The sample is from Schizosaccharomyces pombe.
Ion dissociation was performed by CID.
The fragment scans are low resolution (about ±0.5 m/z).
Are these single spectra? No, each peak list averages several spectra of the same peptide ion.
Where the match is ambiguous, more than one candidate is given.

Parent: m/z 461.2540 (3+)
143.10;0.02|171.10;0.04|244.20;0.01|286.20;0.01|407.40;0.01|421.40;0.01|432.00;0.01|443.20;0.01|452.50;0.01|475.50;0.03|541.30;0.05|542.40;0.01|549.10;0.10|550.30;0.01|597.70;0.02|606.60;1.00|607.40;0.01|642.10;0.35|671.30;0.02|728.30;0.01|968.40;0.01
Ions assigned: 244.20: y2 +PK, 541.30: y5 +PSI, 475.50: y9^2, 549.10: y10^2 +F, 606.60: y11^2 +D, 642.10: y12^2 +A, 171.10: b2 +VA, 728.30: b7, 542.40: y5 iso1
Likeliest peptide: VADFSAHIPSIPK
Posterior probability: 99%
Other candidates: none in contention
Formula: C64H100N16O18
Calculated mass: 1380.7402 Da
From protein: Probable UTP--glucose-1-phosphate uridylyltransferase (fyu1, P78811)
Location: 437-449
Residues whose order the peaks leave open: S5-H7, P9-I11, P12-K13